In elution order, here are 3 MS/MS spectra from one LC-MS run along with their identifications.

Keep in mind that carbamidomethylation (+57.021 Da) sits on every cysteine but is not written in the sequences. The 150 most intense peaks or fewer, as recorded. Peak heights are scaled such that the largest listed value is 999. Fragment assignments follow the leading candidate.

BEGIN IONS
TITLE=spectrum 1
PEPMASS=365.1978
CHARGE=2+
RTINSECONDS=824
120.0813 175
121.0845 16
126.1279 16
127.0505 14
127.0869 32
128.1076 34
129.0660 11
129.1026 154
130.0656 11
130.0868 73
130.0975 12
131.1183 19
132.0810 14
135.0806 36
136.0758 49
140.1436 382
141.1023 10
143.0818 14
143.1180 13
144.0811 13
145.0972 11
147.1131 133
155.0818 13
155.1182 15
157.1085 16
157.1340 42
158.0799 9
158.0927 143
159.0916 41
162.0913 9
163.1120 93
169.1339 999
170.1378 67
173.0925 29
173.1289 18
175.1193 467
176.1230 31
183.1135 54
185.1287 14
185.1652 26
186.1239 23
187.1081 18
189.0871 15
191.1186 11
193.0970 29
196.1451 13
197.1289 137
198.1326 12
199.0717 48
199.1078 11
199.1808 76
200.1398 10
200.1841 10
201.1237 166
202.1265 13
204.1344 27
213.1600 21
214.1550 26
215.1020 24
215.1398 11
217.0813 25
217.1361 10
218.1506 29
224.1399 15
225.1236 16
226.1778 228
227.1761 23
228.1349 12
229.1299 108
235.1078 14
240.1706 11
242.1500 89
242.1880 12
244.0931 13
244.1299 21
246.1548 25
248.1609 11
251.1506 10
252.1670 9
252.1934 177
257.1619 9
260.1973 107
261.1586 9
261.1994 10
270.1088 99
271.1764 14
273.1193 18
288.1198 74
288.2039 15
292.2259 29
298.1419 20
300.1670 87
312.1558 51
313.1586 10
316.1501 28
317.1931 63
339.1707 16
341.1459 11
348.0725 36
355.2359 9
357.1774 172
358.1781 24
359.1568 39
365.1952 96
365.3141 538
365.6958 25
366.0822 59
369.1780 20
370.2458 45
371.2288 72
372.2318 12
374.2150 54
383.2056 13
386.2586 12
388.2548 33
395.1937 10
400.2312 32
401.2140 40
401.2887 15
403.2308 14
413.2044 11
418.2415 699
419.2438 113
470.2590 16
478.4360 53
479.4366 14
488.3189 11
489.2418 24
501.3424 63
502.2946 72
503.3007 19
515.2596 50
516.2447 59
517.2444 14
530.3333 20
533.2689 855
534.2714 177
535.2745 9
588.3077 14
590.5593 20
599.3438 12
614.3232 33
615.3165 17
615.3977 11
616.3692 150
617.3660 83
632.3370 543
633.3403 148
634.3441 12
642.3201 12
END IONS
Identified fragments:
175.12  y1
246.15  y2
317.19  y3
418.24  y4
533.27  y5
632.34  y6
197.13  b2
312.16  b3
413.20  b4
157.11  y1-H2O
158.09  y1-NH3
229.13  y2-NH3
300.17  y3-NH3
400.23  y4-H2O
401.21  y4-NH3
515.26  y5-H2O
516.24  y5-NH3
614.32  y6-H2O
615.32  y6-NH3
395.19  b4-H2O
169.13  a2
143.08  int AA
145.10  int TA-CO
155.08  int TA-H2O
173.09  int TA
187.11  int VD-CO
189.09  int DT-CO
199.07  int DT-H2O
215.10  int VD
217.08  int DT
244.13  int TAA
270.11  int DTA-H2O
288.12  int DTA
298.14  int VDT-H2O
316.15  int VDT
359.16  int DTAA
170.14  a2 13C
176.12  y1 13C
198.13  b2 13C
313.16  b3 13C
419.24  y4 13C
517.24  y5-NH3 13C
534.27  y5 13C
535.27  y5 13C2
633.34  y6 13C
634.34  y6 13C2
Assignment: PVDTAAR, 0.99
Mods: none
Elemental formula: C30H52N10O11
Monoisotopic mass: 728.3817 Da
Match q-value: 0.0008

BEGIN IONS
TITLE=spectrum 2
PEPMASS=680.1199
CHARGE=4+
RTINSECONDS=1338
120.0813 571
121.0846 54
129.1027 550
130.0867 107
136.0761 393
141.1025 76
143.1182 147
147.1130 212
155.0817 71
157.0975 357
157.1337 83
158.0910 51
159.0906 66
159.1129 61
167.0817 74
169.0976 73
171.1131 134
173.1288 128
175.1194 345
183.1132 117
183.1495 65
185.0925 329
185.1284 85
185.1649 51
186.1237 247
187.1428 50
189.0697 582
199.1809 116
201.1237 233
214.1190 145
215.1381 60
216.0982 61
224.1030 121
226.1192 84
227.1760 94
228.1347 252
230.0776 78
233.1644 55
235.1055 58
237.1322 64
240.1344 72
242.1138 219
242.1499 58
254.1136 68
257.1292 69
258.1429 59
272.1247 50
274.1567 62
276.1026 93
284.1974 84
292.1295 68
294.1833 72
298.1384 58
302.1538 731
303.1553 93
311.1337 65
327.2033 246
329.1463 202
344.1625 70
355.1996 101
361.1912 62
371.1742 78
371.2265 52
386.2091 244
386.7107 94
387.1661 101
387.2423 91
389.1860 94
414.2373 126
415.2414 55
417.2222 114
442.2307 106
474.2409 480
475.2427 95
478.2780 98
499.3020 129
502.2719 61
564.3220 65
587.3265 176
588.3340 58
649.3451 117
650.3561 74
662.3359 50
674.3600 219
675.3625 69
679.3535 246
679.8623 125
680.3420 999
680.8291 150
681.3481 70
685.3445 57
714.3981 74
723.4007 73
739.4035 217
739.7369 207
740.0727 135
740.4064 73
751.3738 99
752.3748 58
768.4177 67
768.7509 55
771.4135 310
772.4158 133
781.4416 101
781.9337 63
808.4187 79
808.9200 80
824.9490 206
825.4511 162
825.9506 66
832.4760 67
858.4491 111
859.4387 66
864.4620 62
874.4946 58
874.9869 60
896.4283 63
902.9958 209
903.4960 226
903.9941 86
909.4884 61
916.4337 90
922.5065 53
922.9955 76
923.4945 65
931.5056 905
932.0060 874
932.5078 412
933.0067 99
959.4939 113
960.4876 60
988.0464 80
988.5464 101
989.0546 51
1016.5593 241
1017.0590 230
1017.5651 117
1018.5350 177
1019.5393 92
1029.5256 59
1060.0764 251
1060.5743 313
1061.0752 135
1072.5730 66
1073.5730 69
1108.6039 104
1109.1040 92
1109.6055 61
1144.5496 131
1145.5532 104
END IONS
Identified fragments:
175.12  y1
417.22  y4
474.24  y5
587.33  y6
674.36  y7
771.41  y8
386.21  y8^2
858.45  y9
959.49  y10
1072.57  y11
781.44  y15^2
824.95  y16^2
903.00  y18^2
931.51  y19^2
988.05  y20^2
1016.56  y21^2
1060.08  y22^2
1108.60  y23^2
739.40  y23^3
768.42  y24^3
189.07  b2
302.15  b3
502.27  b5
158.09  y1-NH3
922.51  y19-H2O^2
923.00  y19-NH3^2
274.16  a3
129.10  int GV-CO
143.12  int GL-CO
157.10  int GV
157.13  int AL-CO
167.08  int SP-H2O
171.11  int GL
173.13  int LS-CO
183.11  int LS-H2O
185.09  int SP
185.13  int AL
187.14  int LT-CO
199.18  int LL-CO
201.12  int LS
214.12  int GGV
215.14  int LT
224.10  int PSG-H2O
227.18  int LL
228.13  int GIG
242.11  int PSG
254.11  int SPS-H2O
272.12  int SPS
284.20  int GLL
327.20  int IGGV
329.15  int SPSG
355.20  int PSGI
303.16  b3 13C
386.71  y8^2 13C
475.24  y5 13C
588.33  y6 13C
675.36  y7 13C
739.74  y23^3 13C
740.07  y23^3 13C2
740.41  y23^3 13C3
768.75  y24^3 13C
772.42  y8 13C
825.45  y16^2 13C
825.95  y16^2 13C2
903.50  y18^2 13C
903.99  y18^2 13C2
923.49  y19-NH3^2 13C
932.01  y19^2 13C
932.51  y19^2 13C2
933.01  y19^2 13C3
988.55  y20^2 13C
989.05  y20^2 13C2
1017.06  y21^2 13C
1017.57  y21^2 13C2
1060.57  y22^2 13C
1061.08  y22^2 13C2
1073.57  y11 13C
1109.10  y23^2 13C
1109.61  y23^2 13C2
Assignment: MGLLSPSGIGGVSPR[Dimethyl]HALTSPSLGGQGR, 0.85
Mods: dimethylation on R15
Elemental formula: C116H197N37O36S
Monoisotopic mass: 2716.4443 Da

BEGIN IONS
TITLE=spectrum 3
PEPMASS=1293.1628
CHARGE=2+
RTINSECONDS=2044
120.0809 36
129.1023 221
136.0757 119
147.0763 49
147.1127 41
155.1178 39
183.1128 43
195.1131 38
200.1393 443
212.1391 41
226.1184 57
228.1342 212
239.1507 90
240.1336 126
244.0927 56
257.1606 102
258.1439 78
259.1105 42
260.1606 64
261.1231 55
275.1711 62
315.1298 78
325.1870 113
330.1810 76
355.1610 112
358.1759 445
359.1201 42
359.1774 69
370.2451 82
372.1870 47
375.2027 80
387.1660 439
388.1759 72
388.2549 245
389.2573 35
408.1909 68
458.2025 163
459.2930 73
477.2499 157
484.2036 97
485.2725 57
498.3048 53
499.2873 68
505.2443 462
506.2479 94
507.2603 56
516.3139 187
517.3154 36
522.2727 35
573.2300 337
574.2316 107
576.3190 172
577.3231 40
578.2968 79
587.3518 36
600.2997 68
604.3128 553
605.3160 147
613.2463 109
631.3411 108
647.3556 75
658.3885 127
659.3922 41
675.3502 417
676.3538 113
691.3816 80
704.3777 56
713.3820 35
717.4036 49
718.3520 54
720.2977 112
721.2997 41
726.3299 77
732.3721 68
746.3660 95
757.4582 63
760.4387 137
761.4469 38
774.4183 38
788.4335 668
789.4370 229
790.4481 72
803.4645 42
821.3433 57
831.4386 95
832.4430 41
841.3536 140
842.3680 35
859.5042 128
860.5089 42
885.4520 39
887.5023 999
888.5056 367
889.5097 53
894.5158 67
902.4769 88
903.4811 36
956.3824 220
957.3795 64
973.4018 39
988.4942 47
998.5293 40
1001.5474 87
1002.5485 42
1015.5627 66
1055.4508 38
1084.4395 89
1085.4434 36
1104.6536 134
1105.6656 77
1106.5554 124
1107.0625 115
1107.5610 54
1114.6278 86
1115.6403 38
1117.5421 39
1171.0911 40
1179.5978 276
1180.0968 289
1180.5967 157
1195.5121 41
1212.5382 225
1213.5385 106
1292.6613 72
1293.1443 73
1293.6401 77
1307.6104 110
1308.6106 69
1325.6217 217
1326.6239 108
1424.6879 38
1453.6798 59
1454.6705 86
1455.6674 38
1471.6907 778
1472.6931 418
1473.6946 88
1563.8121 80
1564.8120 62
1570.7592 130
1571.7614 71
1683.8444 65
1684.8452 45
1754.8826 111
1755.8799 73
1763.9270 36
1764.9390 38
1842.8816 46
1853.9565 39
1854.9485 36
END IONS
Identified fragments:
147.08  y1
260.16  y2
388.25  y3
516.31  y4
631.34  y5
746.37  y6
988.49  y8
1117.54  y9
1471.69  y12
1570.76  y13
1683.84  y14
1754.88  y15
1853.96  y16
1179.60  y20^2
228.13  b2
325.19  b3
732.37  b6
831.44  b7
902.48  b8
1015.56  b9
1114.63  b10
370.25  y3-H2O
498.30  y4-H2O
499.29  y4-NH3
1453.68  y12-H2O
1454.67  y12-NH3
1171.09  y20-NH3^2
885.45  b8-NH3
998.53  b9-NH3
200.14  a2
704.38  a6
355.16  int PQE
358.18  int PPY
359.12  int DDQ
372.19  int DQK
408.19  int PYF
484.20  int PQEE
485.27  int DQKI
505.24  int PPYF
507.26  int PYFV
578.30  int PYFVA
604.31  int PPYFV
613.25  int PQEEE
675.35  int PPYFVA
691.38  int PYFVAL
726.33  int PQEEEL
120.08  imm(F)
136.08  imm(Y)
359.18  int PPY 13C
389.26  y3 13C
506.25  int PPYF 13C
517.32  y4 13C
605.32  int PPYFV 13C
676.35  int PPYFVA 13C
832.44  b7 13C
903.48  b8 13C
1115.64  b10 13C
1180.10  y20^2 13C
1180.60  y20^2 13C2
1455.67  y12-NH3 13C
1472.69  y12 13C
1473.69  y12 13C2
1571.76  y13 13C
1684.85  y14 13C
1755.88  y15 13C
1854.95  y16 13C
Assignment: NIPPYFVALVPQEEELDDQKIQ, 0.99
Mods: none
Elemental formula: C118H181N27O38
Monoisotopic mass: 2584.3061 Da
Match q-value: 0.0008

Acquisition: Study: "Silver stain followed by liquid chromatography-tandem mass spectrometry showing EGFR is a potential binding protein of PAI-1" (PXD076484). Derived from Homo sapiens. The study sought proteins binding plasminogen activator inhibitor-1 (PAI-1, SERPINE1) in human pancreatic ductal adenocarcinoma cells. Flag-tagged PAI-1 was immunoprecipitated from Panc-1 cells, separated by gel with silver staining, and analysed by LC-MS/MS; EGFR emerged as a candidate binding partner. Experimental condition: strain: Panc-1; material: pancreatic ductal adenocarcinoma cells; treatment: pull-down with bait Flag-PAI-1; extract: anti-Flag immunoprecipitate. For digestion, trypsin was used. Instrument and fragmentation method: Q Exactive Plus, HCD.